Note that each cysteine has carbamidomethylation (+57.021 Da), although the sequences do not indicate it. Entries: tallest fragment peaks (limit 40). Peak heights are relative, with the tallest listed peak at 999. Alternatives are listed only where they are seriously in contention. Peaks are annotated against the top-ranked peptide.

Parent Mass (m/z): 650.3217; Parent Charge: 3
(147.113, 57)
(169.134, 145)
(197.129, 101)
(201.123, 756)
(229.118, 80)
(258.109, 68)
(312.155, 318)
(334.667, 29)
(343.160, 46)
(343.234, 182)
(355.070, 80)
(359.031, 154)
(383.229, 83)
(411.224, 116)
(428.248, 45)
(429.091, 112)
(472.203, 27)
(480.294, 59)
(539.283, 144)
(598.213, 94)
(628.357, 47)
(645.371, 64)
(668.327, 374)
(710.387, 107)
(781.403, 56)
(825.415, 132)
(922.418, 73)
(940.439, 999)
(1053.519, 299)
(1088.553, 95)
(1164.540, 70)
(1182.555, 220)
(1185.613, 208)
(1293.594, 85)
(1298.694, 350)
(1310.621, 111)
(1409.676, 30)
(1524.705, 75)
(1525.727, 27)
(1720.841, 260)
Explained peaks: 147.11 = y1, 343.23 = y3, 480.29 = y4, 710.39 = y6, 825.42 = y7, 940.44 = y8, 1053.52 = y9, 1182.56 = y10, 1310.62 = y11, 1409.68 = y12, 1524.71 = y13, 1720.84 = y15, 229.12 = b2, 922.42 = y8-H2O, 1164.54 = y10-H2O, 1293.59 = y11-NH3, 201.12 = a2, 169.13 = int PV-CO, 197.13 = int PV, 258.11 = int QE, 312.16 = int PVD, 343.16 = int DVQ, 411.22 = int PVDV, 472.20 = int DVQE, 539.28 = int PVDVQ, 668.33 = int PVDVQE
Shortlist:
#1 DIPVDVQEIN[+0.9840]DTEHPVK (very high, 99%)
Calculated monoisotopic mass: 1947.9426 Da | Precursor mass error: +0.4 ppm | Source protein: Plexin domain-containing protein 2 (LOC113503654, A0A7E5WMB2) | Location: 306-322

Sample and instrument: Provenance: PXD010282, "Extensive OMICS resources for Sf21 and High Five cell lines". Species in the dataset: Spodoptera frugiperda and Trichoplusia ni. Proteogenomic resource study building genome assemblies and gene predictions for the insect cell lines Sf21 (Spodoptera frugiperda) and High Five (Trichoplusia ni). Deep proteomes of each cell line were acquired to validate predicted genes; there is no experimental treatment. Sample conditions: strain: High Five; material: cells; extract: tryptic peptides, high pH reversed-phase prefractionated; method: MaxQuant Andromeda peak list, HCD FTMS. Protease used: trypsin. Charge deconvolution was applied to those fragments whose charge was readable.